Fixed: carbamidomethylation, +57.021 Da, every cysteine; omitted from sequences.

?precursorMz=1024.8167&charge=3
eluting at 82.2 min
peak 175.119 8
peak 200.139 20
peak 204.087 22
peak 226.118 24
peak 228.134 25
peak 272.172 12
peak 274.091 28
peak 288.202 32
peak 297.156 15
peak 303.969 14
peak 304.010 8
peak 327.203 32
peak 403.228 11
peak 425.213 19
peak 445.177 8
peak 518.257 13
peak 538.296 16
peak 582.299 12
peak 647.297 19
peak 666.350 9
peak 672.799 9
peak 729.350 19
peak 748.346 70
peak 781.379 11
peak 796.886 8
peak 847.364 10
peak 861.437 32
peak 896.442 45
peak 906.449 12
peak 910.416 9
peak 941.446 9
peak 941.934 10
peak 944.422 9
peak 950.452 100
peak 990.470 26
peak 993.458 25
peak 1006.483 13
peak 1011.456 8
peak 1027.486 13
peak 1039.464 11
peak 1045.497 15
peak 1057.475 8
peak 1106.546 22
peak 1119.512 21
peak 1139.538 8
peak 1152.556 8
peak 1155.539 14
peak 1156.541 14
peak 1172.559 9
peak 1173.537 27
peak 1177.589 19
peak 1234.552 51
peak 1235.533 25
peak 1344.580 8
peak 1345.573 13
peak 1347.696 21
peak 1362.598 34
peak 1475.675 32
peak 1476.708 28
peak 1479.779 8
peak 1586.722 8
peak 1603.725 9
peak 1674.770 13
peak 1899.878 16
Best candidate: NLVSWESQTQPQAQLQDEEITEDDLR
Confidence: 99%
Modifications: none; Molecular formula: C129H202N36O51; Calculated mass: 3071.4320 Da; Bond coverage: 19 of 25; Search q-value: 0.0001; Protein match: Syntaxin-7 (STX7, Q3ZBT5); Residues: 141-166; Species: Bos taurus; Neutral mass: 3071.428 Da
Annotated peaks:
| m/z | ion |
|---|---|
| 175.119 | y1 |
| 288.202 | y2 |
| 403.228 | y3 |
| 518.257 | y4 |
| 647.297 | y5 |
| 748.346 | y6 |
| 861.437 | y7 |
| 990.470 | y8 |
| 1119.512 | y9 |
| 1234.552 | y10 |
| 1362.598 | y11 |
| 1475.675 | y12 |
| 1603.725 | y13 |
| 1674.770 | y14 |
| 1899.878 | y16 |
| 950.452 | y16++ |
| 1172.559 | y20++ |
| 228.134 | b2 |
| 327.203 | b3 |
| 729.350 | b6 |
| 1045.497 | b9 |
| 1173.537 | b10 |
| 1344.580 | y11-H2O |
| 1345.573 | y11-NH3 |
| 672.799 | y11-H2O++ |
| 1586.722 | y13-NH3 |
| 941.446 | y16-H2O++ |
| 941.934 | y16-NH3++ |
| 582.299 | b5-H2O |
| 1027.486 | b9-H2O |
| 1155.539 | b10-H2O |
| 1156.541 | b10-NH3 |
| 200.139 | a2 |
| 226.118 | QP internal |
| 297.156 | PQA internal |
| 425.213 | QPQA internal |
| 538.296 | PQAQL internal |

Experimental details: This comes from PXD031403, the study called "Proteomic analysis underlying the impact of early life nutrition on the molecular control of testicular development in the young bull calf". Material from Bos taurus was analysed. Sample conditions: material: testes parenchyma. Enzymatic digestion was performed using trypsin. Spectra were acquired by HCD fragmentation; the instrument was Q Exactive.